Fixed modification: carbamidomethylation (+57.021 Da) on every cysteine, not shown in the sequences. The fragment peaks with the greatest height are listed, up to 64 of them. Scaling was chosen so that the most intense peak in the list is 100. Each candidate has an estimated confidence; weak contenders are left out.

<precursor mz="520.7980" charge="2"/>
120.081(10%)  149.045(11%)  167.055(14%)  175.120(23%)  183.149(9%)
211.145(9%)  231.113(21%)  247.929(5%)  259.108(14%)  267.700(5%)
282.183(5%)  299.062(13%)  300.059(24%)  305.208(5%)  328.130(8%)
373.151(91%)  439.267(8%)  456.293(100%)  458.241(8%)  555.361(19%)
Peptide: (pyro)-QFNLVPLAR
Chance of being right: 0.99
Mods: cyclisation to pyroglutamate on the N-terminus
Error: -0.0 ppm
Share of listed intensity explained: 77%
Cleavages seen: 5 of 8
Observed mass: 1039.581 Da
Fragment matches: {"175.120": "y1 +R", "456.293": "y4 +PLA", "555.361": "y5 +V", "259.108": "b2 +(pyro)-QF", "373.151": "b3 +N", "439.267": "y4-NH3", "231.113": "a2", "183.149": "int(PL-CO)", "211.145": "int(PL)", "282.183": "int(PLA)", "120.081": "Imm-F"}

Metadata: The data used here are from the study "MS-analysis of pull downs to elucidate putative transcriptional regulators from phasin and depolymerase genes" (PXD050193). This sample is of Cupriavidus necator H16 origin. The sample: strain: Re2058/pCB113 (derived from H16); material: promoter pull-down eluate from crude protein extract; medium: mineral salts medium with canola oil and urea; treatment: promoter DNA pull-down. The digestion used trypsin. The peptides were measured on Q Exactive HF. Charge deconvolution was applied to those fragments whose charge was readable.